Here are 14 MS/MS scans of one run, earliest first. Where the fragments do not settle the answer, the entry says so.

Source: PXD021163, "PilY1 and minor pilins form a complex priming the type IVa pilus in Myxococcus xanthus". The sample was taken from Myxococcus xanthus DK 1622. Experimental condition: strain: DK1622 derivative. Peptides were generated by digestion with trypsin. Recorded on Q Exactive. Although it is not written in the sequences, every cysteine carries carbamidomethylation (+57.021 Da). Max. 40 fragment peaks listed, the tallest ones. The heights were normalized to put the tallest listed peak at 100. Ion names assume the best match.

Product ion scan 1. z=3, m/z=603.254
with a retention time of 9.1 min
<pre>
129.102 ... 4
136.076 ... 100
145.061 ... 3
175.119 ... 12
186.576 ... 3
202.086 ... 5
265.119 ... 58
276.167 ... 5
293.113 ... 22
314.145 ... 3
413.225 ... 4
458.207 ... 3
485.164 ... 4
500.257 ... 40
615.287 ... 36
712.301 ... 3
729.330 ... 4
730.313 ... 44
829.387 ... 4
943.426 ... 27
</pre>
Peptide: none found

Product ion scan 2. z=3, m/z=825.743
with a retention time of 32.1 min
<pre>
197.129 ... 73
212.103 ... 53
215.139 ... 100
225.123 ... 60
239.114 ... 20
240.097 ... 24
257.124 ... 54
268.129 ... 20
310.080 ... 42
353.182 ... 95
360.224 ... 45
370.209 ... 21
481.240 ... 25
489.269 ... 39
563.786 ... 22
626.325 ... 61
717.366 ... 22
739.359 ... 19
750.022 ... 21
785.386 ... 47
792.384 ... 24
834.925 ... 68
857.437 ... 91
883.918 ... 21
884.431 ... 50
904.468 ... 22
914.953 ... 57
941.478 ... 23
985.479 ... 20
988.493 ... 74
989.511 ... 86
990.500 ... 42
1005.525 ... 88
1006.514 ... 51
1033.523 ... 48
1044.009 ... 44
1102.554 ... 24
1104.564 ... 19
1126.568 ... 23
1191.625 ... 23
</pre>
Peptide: no peptide assigned

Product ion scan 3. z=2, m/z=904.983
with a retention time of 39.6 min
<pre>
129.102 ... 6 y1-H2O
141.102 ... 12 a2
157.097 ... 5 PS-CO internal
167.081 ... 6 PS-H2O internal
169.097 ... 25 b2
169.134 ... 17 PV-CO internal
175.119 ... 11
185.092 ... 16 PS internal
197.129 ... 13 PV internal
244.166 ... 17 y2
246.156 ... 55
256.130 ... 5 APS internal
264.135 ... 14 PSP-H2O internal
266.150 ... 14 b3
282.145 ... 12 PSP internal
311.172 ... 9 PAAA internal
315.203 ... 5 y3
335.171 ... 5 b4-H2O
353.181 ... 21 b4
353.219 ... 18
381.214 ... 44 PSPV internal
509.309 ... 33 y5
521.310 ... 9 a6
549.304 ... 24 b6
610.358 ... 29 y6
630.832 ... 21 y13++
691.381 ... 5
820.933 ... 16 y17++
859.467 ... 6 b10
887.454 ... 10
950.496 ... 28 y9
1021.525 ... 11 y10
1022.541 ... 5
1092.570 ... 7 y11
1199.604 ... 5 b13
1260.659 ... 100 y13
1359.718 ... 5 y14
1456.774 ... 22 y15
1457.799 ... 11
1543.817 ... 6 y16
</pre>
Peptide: PAPSPVPAAAPQDTPPAPK
Confidence in the match: 90%

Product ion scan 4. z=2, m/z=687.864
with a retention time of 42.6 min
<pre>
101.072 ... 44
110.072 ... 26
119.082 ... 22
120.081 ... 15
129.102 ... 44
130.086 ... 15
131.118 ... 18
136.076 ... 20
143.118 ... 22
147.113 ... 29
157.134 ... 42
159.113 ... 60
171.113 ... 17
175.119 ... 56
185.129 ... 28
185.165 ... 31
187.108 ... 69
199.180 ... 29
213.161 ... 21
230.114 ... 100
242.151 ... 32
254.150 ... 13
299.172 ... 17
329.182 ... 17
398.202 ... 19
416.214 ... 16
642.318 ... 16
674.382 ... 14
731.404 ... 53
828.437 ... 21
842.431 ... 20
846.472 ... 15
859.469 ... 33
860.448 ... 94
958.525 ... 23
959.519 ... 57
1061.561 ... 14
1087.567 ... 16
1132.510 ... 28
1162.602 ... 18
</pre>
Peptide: not identified

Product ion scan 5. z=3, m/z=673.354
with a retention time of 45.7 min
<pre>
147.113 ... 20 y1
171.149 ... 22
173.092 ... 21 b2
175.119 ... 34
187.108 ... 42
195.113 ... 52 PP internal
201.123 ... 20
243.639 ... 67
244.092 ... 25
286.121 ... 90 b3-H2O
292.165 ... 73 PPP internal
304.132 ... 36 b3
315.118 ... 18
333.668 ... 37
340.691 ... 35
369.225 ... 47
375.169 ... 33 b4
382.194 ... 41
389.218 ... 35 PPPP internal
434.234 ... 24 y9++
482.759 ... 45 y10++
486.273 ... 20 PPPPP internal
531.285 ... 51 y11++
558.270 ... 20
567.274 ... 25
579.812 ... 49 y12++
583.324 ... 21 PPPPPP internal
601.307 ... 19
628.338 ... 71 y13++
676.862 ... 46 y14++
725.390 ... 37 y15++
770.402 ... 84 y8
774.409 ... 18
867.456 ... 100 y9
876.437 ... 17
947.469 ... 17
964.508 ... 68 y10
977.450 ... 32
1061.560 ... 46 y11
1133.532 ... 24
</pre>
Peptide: ATMAPPPPPPPPPPPPASSSK
Confidence in the match: 90%

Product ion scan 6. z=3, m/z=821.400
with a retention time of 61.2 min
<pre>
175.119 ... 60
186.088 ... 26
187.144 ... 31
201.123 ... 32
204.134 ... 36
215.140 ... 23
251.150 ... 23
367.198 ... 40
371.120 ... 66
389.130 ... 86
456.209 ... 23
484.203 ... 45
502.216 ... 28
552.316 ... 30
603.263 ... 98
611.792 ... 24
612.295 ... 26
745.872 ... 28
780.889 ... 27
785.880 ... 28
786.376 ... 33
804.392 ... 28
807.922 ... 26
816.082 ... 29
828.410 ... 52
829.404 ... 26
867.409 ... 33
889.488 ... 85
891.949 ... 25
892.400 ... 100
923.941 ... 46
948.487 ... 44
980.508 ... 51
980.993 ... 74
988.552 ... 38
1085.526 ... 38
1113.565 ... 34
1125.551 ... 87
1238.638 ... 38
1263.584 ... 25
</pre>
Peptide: no peptide assigned

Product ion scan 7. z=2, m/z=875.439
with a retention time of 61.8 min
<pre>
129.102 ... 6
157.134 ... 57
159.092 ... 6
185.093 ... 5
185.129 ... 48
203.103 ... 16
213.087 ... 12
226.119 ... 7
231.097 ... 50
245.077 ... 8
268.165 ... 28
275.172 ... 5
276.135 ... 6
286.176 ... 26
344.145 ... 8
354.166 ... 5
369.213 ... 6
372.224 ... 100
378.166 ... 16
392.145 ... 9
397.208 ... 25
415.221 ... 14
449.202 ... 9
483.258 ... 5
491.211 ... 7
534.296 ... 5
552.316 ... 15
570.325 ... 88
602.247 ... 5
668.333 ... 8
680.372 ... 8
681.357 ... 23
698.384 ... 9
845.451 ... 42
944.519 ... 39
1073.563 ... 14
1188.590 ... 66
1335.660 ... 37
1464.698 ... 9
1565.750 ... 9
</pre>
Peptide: none found

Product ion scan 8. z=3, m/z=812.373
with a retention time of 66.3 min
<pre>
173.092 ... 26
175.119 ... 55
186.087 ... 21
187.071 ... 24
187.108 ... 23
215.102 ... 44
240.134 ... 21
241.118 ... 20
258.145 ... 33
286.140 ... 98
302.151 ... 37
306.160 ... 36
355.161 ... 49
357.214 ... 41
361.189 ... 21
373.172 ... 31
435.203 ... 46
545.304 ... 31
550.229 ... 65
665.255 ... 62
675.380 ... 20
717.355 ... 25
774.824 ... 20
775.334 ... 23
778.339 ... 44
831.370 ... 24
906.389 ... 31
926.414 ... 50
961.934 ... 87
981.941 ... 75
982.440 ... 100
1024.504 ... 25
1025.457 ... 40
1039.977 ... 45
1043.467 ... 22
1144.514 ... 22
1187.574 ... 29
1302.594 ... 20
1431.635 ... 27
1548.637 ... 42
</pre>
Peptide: not identified
Part of the spectrum fits: ATGQGVAFCIEDYYADRGESVK (3+, m/z 812.71): b2 at 173.092 | y6 at 675.380 | y9 at 1024.504 | y10 at 1187.574 | y11 at 1302.594 | y12 at 1431.635

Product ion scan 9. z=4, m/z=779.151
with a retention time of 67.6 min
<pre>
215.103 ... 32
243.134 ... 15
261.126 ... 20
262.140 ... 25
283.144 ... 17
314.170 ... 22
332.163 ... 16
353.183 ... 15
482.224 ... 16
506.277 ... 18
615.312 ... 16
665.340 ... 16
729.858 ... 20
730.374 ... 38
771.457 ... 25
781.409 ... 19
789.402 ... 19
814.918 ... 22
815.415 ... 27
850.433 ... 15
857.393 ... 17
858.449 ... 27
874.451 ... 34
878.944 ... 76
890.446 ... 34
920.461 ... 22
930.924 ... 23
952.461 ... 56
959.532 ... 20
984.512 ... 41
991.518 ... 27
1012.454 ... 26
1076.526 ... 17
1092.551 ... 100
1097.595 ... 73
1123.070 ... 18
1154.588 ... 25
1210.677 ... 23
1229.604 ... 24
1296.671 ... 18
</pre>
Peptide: none found

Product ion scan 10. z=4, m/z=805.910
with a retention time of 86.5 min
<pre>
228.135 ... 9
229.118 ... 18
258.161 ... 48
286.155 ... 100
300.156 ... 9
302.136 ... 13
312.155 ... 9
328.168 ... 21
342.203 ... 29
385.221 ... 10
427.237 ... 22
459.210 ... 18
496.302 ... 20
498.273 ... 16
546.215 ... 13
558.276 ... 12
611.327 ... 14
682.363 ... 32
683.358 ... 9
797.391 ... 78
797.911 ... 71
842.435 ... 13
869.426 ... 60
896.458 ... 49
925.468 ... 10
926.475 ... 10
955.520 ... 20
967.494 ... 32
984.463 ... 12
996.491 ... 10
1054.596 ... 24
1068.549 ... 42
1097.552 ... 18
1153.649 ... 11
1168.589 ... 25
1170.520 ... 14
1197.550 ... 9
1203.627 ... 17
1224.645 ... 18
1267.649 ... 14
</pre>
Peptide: no reliable match

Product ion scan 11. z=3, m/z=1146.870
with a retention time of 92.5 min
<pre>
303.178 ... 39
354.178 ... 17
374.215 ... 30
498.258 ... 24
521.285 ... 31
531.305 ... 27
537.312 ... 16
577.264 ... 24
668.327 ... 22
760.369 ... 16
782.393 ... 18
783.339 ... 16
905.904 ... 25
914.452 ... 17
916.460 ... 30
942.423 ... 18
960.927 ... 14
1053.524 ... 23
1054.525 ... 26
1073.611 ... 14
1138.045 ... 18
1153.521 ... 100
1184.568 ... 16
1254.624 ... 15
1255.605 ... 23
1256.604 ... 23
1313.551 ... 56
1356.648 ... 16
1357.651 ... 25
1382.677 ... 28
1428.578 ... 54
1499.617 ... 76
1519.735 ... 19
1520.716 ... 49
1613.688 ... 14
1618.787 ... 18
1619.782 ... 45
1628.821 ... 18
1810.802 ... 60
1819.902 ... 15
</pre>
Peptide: unassigned
Part of the spectrum fits: FVPQGAAGWNTTLGVQPTIADCPNCNFFAGAR (3+, m/z 1146.54): y3 at 303.178 | y4 at 374.215 | y5 at 521.285 | y7 at 782.393 | b9 at 914.452 | y8 at 942.423 | y10 at 1153.521 | y11 at 1313.551 | y12 at 1428.578 | y13 at 1499.617 | y16 at 1810.802

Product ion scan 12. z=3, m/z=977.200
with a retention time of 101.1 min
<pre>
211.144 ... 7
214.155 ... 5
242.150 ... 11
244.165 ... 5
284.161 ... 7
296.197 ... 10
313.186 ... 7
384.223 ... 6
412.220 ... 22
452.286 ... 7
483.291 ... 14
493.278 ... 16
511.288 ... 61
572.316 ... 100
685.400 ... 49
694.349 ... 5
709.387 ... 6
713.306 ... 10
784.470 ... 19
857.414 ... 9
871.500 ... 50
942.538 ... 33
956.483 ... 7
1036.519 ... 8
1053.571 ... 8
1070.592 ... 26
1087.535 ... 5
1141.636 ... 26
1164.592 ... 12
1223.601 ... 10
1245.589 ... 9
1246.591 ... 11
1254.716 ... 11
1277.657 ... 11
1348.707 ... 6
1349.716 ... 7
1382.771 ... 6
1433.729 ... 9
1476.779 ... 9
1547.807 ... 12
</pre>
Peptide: unknown

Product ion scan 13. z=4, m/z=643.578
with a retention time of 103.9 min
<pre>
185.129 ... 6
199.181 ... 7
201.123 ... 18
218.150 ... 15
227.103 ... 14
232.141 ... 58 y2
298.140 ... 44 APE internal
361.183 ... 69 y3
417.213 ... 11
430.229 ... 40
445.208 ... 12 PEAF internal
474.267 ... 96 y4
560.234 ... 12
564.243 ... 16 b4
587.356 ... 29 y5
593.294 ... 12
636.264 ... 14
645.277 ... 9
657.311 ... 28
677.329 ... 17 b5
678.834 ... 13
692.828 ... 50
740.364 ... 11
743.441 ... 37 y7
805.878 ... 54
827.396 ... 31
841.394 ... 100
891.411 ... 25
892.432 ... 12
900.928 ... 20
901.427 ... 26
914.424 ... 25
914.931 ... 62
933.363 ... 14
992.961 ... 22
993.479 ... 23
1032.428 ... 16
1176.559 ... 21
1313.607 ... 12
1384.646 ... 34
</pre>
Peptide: YREDIVNGLDHAPEAFVGLLEGR at M+1
Confidence in the match: 90%
Probably co-isolated: YDAHPMSMVSSTVAALSSFYPDAK (4+, m/z 644.55): y2 at 218.150 | y4 at 430.229 | y5 at 593.294 | y6 at 740.364 | y7 at 827.396 | y8 at 914.424 | b8 at 933.363 | b9 at 1032.428

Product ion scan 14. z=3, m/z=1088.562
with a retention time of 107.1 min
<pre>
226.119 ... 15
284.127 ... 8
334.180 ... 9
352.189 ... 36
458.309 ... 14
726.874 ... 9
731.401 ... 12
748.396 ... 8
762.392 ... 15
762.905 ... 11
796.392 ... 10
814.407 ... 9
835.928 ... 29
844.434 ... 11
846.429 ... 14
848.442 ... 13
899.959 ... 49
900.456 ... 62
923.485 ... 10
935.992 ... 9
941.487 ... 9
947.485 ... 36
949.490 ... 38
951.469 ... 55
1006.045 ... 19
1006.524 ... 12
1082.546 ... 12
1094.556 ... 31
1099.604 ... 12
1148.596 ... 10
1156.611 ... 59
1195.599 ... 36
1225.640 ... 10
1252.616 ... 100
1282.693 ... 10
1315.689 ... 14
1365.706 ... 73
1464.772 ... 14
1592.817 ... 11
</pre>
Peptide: unknown